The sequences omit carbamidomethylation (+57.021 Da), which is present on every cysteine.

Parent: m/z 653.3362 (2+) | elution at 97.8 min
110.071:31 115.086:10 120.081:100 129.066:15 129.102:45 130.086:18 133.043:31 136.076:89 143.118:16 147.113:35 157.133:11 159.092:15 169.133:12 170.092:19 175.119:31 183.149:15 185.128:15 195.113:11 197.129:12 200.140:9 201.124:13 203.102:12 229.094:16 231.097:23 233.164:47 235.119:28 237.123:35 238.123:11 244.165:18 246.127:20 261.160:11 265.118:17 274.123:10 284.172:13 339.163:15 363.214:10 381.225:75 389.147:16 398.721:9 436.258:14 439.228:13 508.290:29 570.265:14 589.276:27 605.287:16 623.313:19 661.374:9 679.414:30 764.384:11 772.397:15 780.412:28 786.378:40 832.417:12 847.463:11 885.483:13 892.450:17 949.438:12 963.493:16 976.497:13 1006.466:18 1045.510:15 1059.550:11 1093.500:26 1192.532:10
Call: FLCLDYIPHK
Estimated probability: 99%
Theoretical neutral mass: 1304.6587 Da; Taxon: Mus musculus
Identified fragments:
y(1)	147.113
y(2)	284.172
y(3)	381.225
y(6)	772.397
y(7)	885.483
y(8)	1045.510
b(2)	261.160
y(1)-18	129.102
y(1)-17	130.086
y(3)-18	363.214
a(2)	233.164
CLD internal	389.147
imm(H)	110.071
imm(F)	120.081
imm(C(cam))	133.043
imm(Y)	136.076

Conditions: Sample source (organism): Mus musculus. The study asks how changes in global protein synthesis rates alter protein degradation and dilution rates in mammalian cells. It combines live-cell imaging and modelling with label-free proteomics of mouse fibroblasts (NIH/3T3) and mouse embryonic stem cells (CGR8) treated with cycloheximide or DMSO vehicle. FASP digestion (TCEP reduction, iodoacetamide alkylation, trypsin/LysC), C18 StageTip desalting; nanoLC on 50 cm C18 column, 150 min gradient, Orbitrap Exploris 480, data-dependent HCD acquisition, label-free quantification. The sample was digested using trypsin. MS instrument: Orbitrap Exploris 480 | fragmentation: HCD.